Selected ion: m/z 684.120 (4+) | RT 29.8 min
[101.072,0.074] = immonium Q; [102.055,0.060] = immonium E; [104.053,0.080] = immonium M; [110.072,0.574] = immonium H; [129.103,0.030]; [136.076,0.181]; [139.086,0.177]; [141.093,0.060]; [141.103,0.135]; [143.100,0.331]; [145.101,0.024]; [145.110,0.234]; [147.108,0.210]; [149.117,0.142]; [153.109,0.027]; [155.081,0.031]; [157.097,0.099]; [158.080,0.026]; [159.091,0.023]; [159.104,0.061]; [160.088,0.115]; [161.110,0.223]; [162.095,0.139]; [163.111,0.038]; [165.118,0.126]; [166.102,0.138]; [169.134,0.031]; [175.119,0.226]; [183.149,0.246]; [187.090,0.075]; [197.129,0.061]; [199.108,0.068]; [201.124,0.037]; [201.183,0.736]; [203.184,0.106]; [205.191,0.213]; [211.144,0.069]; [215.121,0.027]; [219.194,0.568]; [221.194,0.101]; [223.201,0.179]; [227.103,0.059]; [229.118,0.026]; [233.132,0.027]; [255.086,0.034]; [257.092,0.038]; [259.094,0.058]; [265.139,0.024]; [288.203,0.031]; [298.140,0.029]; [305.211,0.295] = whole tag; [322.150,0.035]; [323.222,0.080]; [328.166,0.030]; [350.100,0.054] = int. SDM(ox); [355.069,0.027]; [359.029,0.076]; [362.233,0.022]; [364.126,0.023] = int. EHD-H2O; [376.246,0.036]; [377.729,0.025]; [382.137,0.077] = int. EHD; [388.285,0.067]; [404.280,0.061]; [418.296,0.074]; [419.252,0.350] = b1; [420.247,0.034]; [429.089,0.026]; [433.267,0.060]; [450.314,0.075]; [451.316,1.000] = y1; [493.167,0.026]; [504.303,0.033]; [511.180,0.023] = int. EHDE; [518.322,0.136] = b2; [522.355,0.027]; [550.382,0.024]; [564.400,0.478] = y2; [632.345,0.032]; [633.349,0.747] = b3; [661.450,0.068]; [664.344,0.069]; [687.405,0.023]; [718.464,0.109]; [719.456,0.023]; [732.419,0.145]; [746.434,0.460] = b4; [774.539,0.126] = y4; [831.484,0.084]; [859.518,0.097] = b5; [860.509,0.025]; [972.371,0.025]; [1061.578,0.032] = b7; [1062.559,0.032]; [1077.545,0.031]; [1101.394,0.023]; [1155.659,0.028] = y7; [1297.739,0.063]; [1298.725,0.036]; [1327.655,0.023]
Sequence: (itraq8)-NVDLLSDM(ox)LQEHDEPILK(itraq8)
Est. probability: 0.99
PTMs: an iTRAQ 8-plex tag on the N-terminus, oxidation on M8 and an iTRAQ 8-plex tag on K18
Molecular formula: C105[13C]14H197N29[15N]2O39S
Theoretical neutral mass: 2732.4516 Da
Backbone bonds with an ion: 10 of 17
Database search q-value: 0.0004
Residues whose order the peaks leave open: S6-D7, M8-E11, H12-E14, P15-I16

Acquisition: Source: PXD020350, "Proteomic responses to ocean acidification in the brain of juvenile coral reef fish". The sample under study is from Acanthochromis polyacanthus. The sample: material: whole brain; time: juvenile, 5 weeks old; extract: protein, tryptic peptides, SCX fractionated; mixed channels: control and elevated CO2 (short-term, long-term, inter-generational) for sensitive and tolerant parental phenotypes. The protease used was trypsin. The instrument used was Q Exactive HF.